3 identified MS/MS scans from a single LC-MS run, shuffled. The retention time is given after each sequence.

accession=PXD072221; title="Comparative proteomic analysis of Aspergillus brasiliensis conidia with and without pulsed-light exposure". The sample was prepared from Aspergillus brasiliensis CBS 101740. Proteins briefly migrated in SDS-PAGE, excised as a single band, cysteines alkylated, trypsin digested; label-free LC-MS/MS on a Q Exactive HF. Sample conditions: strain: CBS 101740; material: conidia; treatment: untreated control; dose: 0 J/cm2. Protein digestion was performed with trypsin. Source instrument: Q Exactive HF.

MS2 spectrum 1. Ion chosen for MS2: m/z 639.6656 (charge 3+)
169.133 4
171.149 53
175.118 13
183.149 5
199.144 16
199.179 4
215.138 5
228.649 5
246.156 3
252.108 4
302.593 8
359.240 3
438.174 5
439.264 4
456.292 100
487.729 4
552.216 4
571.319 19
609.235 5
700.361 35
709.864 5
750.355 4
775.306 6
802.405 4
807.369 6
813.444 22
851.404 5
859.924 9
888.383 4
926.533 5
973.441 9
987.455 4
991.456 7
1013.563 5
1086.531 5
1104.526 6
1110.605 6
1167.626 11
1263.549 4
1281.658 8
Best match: VVDGQHNGPSLLEDPIAR, very high, 99%
Assignments:
169.133 4 ?
171.149 53 a2
175.118 13 y1
183.149 5 ?
199.144 16 b2
199.179 4 ?
215.138 5 ?
228.649 5 y4^2
246.156 3 y2
252.108 4 int. HN
302.593 8 ?
359.240 3 y3
438.174 5 int. DGQH
439.264 4 y4-17
456.292 100 y4
487.729 4 ?
552.216 4 ?
571.319 19 y5
609.235 5 ?
700.361 35 y6
709.864 5 y13^2
750.355 4 b7
775.306 6 ?
802.405 4 y15^2
807.369 6 b8
813.444 22 y7
851.404 5 y16-17^2
859.924 9 y16^2
888.383 4 ?
926.533 5 y8
973.441 9 b10-18
987.455 4 ?
991.456 7 b10
1013.563 5 y9
1086.531 5 b11-18
1104.526 6 b11
1110.605 6 y10
1167.626 11 y11
1263.549 4 ?
1281.658 8 y12
RT: 45.8 min

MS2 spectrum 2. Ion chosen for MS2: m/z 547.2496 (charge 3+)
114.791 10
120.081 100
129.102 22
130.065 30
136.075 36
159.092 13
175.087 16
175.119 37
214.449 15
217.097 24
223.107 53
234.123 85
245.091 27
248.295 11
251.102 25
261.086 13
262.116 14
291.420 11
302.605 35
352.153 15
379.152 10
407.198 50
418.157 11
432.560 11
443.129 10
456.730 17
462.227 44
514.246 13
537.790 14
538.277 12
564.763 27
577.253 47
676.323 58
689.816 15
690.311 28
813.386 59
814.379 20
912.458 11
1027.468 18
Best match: NFSYTDVHVDGTER, very high, 99%
Assignments:
114.791 10 ?
120.081 100 immonium F
129.102 22 ?
130.065 30 ?
136.075 36 immonium Y
159.092 13 ?
175.087 16 ?
175.119 37 y1
214.449 15 ?
217.097 24 ?
223.107 53 y4-17^2
234.123 85 a2
245.091 27 b2-17
248.295 11 ?
251.102 25 int. SY
261.086 13 ?
262.116 14 b2
291.420 11 ?
302.605 35 ?
352.153 15 ?
379.152 10 ?
407.198 50 y7^2
418.157 11 ?
432.560 11 ?
443.129 10 ?
456.730 17 y8^2
462.227 44 y4
514.246 13 y9^2
537.790 14 ?
538.277 12 ?
564.763 27 y10^2
577.253 47 y5
676.323 58 y6
689.816 15 y12^2
690.311 28 ?
813.386 59 y7
814.379 20 ?
912.458 11 y8
1027.468 18 y9
RT: 37.4 min

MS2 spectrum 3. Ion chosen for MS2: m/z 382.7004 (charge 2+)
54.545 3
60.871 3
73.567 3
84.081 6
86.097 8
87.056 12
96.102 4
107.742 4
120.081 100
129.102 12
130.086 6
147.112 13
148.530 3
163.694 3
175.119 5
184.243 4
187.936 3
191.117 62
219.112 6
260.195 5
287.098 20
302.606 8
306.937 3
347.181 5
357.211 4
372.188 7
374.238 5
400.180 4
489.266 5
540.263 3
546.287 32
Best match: AFGDNLK, very high, 99%
Assignments:
54.545 3 ?
60.871 3 ?
73.567 3 ?
84.081 6 immonium K-17
86.097 8 immonium L/I
87.056 12 immonium N
96.102 4 ?
107.742 4 ?
120.081 100 immonium F
129.102 12 y1-18
130.086 6 y1-17
147.112 13 y1
148.530 3 ?
163.694 3 ?
175.119 5 ?
184.243 4 ?
187.936 3 ?
191.117 62 a2
219.112 6 b2
260.195 5 y2
287.098 20 int. GDN
302.606 8 ?
306.937 3 ?
347.181 5 y6^2
357.211 4 y3-17
372.188 7 ?
374.238 5 y3
400.180 4 int. GDNL
489.266 5 y4
540.263 3 ?
546.287 32 y5
RT: 22.1 min